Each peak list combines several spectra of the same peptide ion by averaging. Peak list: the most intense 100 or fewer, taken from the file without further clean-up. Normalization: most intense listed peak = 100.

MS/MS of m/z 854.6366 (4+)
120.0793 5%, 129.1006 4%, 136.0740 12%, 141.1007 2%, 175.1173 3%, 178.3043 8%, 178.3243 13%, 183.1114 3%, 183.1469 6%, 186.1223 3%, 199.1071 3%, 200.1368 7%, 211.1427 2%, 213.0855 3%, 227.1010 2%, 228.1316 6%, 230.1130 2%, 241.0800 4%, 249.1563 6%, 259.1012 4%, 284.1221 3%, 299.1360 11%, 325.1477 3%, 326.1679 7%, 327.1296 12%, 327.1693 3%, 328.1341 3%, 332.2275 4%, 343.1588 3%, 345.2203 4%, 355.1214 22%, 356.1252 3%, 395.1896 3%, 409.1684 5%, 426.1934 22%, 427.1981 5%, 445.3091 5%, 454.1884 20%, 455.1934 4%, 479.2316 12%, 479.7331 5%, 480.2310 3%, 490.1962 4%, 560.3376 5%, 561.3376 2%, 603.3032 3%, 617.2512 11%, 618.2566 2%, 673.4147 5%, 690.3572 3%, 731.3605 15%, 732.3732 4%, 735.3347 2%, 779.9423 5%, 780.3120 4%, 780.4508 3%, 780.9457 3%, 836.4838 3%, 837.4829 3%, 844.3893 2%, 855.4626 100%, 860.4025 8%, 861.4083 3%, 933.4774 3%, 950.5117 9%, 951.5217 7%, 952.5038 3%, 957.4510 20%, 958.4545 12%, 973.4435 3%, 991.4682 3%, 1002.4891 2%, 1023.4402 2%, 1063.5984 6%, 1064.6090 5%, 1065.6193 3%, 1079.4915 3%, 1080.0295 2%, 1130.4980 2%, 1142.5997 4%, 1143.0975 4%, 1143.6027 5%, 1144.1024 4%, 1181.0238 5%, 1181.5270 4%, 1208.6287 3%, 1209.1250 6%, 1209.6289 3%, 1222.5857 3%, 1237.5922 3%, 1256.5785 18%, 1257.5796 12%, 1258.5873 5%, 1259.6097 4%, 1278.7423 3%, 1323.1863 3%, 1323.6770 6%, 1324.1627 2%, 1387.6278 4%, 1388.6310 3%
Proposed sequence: Q[Gln->pyro-Glu]ENVYYYITTLNENYHMPAMPEGAEEGIR (almost certain, 99%)
Modified residues: cyclisation to pyroglutamate on Q1
Calculated mass: 3414.5173 Da
Explained intensity: 44%
Bond coverage: 13 of 28
Protein: Pyruvate dehydrogenase E1 component (aceE, P0AFG8)
Taxon: Escherichia coli
Residues the ladder does not order: Q1-E2, Y7-H16, P18-M20, G23-A24, G27-I28
Fragment assignments: 175.1173 y1, 345.2203 y3, 603.3032 y5, 731.3605 y7, 860.4025 y8, 957.4510 y9, 479.2316 y9 2+, 1256.5785 y12, 1387.6278 y13, 241.0800 b2, 355.1214 b3, 454.1884 b4, 617.2512 b5, 780.3120 b6, 213.0855 a2, 327.1296 a3, 426.1934 a4, 284.1221 internal-PEG, 325.1477 internal-ENV-H2O, 343.1588 internal-ENV, 490.1962 internal-YYY, 136.0740 imm(Y), 328.1341 a3 13C, 356.1252 b3 13C, 427.1981 a4 13C, 455.1934 b4 13C, 479.7331 y9 2+ 13C, 480.2310 y9 2+ 13C2, 618.2566 b5 13C, 732.3732 y7 13C, 861.4083 y8 13C, 958.4545 y9 13C, 1257.5796 y12 13C, 1258.5873 y12 13C2, 1259.6097 y12 13C3, 1388.6310 y13 13C

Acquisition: Derived from Escherichia coli. The method of fragmentation was HCD.